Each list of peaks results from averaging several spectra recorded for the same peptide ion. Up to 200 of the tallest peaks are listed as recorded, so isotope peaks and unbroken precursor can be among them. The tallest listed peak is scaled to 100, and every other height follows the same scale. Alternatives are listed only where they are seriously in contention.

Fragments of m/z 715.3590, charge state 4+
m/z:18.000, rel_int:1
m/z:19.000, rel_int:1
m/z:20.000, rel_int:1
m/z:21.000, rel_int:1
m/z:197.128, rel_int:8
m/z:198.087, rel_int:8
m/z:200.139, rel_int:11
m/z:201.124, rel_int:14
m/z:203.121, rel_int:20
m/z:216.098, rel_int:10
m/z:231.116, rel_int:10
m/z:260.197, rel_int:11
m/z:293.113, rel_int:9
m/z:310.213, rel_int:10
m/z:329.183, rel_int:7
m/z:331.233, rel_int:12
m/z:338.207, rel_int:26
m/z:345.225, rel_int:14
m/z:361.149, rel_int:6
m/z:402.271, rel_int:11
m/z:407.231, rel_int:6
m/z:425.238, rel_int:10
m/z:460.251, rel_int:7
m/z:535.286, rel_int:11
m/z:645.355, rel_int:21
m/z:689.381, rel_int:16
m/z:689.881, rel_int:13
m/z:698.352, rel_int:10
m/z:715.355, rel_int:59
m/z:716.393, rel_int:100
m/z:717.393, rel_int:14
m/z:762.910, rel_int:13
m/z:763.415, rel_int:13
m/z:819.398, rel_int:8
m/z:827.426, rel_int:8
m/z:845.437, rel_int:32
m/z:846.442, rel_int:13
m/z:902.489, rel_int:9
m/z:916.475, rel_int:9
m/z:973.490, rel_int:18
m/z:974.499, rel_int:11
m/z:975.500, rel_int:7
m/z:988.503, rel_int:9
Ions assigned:
y2	260.20
y3	331.23
y4	402.27
y6	645.36
y8	845.44
y9	916.48
y10	973.49
b12 2+	689.38
b13 2+	762.91
y8-H2O	827.43
precursor 4+	715.36
SGA-H2O internal	198.09
SGA internal	216.10
b12 2+ M+1	689.88
b13 2+ M+1	763.42
y8 M+1	846.44
y10 M+1	974.50
y10 M+2	975.50
What it could be:
#1 KLIDATFADRVFFC(cam)NSGAEANEAALK, probability 90%
Intensity explained: 47%
Bond coverage: 9 of 25
Protein match: Succinylornithine transaminase (astC, P77581)
Species: Escherichia coli

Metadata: The sample originates from Escherichia coli. Fragmentation method: HCD.